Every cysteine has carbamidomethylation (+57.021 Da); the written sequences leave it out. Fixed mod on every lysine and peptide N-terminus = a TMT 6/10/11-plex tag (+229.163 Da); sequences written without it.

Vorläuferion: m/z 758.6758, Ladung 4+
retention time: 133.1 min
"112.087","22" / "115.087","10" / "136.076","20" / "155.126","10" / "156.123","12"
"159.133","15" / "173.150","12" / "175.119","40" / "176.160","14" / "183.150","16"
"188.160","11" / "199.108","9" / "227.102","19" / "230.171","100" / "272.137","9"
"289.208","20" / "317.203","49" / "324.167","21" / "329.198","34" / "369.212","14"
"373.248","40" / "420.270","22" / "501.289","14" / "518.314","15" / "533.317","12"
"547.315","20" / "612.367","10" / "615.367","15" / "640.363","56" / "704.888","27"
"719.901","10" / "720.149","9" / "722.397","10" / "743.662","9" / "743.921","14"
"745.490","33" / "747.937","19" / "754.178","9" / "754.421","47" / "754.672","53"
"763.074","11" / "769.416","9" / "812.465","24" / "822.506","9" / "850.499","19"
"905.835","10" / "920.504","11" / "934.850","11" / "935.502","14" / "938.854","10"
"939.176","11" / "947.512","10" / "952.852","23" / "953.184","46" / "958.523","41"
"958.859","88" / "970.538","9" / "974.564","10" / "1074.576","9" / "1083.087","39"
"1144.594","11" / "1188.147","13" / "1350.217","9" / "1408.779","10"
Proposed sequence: SPSRPLPEVTDEYKNDVKNR, 0.99
Monoisotopic mass: 3030.6707 Da
Precursor mass error: +1.1 ppm
Bonds covered: 11 of 19
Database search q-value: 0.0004
Protein match: Lupus La protein homolog (Ssb, P32067)
Protein positions: 92-111
Taxon: Mus musculus
Measured neutral mass: 3030.674 Da
Order not shown by the fragments: P2-S3, P5-L6, P7-E8, T10-D11, Y13-K14, N15-D16, V17-N19
Fragment annotation:
  175.119 y1
  745.490 y4
  373.248 y4^2
  974.564 y6
  812.465 y9^2
  920.504 y11^2
  1083.087 y14^2
  722.397 y14^3
  1188.147 y16^2
  905.835 y19^3
  317.203 b1
  501.289 b3
  329.198 b4^2
  547.315 b8^2
  1408.779 b11
  704.888 b11^2
  769.416 b12^2
  763.074 b16^3
  272.137 y2-NH3
  1074.576 y14-NH3^2
  640.363 b4-NH3
  369.212 b5-NH3^2
  850.499 b6-NH3
  289.208 a1
  754.178 p-H2O^4
  754.421 p-NH3^4
  199.108 int PE-CO
  227.102 int PE
  112.087 imm. R-NH3
  136.076 imm. Y
  230.171 intact tag
  754.672 p-NH3^4 13C

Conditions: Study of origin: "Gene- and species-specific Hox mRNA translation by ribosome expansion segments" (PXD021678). Source species: Mus musculus. The sample: strain: C3H/10T1/2; material: cell lysate; extract: 4xS1m aptamer RNA pulldown, RNase A eluate. Digestion was done with trypsin. The peptide ions were fragmented by HCD; the mass spectrometer was LTQ Orbitrap Elite.